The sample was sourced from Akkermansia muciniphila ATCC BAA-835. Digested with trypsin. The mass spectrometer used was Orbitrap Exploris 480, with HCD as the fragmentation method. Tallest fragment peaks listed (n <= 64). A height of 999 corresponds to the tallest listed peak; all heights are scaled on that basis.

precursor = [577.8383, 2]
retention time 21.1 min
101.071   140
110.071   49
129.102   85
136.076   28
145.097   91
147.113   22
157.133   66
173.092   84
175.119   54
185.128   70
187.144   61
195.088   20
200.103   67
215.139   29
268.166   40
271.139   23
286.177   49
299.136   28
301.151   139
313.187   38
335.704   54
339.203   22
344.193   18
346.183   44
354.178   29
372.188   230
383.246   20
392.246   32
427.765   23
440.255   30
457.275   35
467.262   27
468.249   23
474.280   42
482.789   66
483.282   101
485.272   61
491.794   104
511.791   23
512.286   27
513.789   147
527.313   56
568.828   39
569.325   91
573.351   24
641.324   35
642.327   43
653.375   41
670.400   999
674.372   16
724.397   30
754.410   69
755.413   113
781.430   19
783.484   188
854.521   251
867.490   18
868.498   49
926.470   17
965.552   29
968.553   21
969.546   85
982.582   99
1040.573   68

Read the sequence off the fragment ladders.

A precursor at m/z 577.8383 with charge 2+ means a neutral mass of 1153.662 Da.

Here is the y series, read from the C-terminus and starting from water plus a proton (19.018):
y1 175.119: +156.101 = R
y3 346.183: +171.064 = a gap (could be G + N, in either order)
y4 474.280: +128.097 = K
y5 573.351: +99.071 = V
y6 670.400: +97.049 = P
y7 783.484: +113.084 = L/I
y8 854.521: +71.037 = A
y9 982.582: +128.061 = Q
Difference between MH+ and the last y ion: 172.09 = a gap (could be A + T, in either order)

Stepping through the b ions from the N-terminus, beginning from a proton (1.007):
b2 173.092: +172.085 = a gap (could be A + T, in either order)
b3 301.151: +128.059 = Q
b4 372.188: +71.037 = A
b5 485.272: +113.084 = L/I

Together the steps give <gap 172.085>QALPVK<gap 171.064>R, with each open stretch written as its mass. I and L are not distinguished.

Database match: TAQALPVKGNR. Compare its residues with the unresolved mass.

Gap 172.085 -> TA (172.085)
Gap 171.064 -> GN (171.064)
The whole peptide comes to 1153.657 Da, against 1153.662 measured.

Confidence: 0.99
Annotation: 101.071 imm Q, 145.097 a2, 157.133 internal AL-CO, 173.092 b2, 175.119 y1, 185.128 internal AL, 200.103 internal AQ, 271.139 internal AQA, 301.151 b3, 313.187 internal QAL, 335.704 y6 2+, 344.193 a4, 346.183 y3, 354.178 b4-H2O, 372.188 b4, 392.246 y7 2+, 427.765 y8 2+, 457.275 a5, 467.262 b5-H2O, 468.249 b5-NH3, 474.280 y4, 483.282 y9-NH3 2+, 485.272 b5, 491.794 y9 2+, 527.313 y10 2+, 568.828 precursor-H2O 2+, 569.325 precursor-NH3 2+, 573.351 y5, 653.375 y6-NH3, 670.400 y6, 783.484 y7, 854.521 y8, 965.552 y9-NH3, 982.582 y9